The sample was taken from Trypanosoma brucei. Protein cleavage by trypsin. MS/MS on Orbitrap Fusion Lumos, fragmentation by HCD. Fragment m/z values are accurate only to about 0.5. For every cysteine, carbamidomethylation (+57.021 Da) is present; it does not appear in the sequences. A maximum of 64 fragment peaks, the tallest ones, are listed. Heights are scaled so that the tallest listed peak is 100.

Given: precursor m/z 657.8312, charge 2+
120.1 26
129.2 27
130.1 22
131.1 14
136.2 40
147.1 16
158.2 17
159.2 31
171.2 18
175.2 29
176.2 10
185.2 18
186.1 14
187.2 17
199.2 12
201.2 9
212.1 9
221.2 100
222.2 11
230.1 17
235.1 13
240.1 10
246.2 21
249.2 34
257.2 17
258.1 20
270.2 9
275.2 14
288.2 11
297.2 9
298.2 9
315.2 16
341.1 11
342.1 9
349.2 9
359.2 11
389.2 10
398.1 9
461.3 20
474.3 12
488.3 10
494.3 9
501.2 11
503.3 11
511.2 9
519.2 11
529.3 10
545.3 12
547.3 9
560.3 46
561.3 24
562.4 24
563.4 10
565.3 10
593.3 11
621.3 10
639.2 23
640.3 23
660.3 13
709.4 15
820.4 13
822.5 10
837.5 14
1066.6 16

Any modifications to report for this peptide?
No, nothing to report.

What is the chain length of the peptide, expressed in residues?
A total of 10 residues.

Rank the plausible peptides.
TFTQQFTWQK
Probability correct: 0.99
Competing matches: n/a

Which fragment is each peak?
120.1: immonium F; 129.2: y1-H2O; 147.1: y1; 159.2: immonium W; 221.2: a2; 249.2: b2; 257.2: y2-H2O; 258.1: y2-NH3; 275.2: y2; 461.3: y3 or b4-NH3; 545.3: y4-NH3; 562.4: y4; 563.4: y4 isotope; 709.4: y5; 820.4: y6-NH3; 837.5: y6; 1066.6: y8

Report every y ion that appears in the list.
y1, y2, y4, y5, y6 and y8.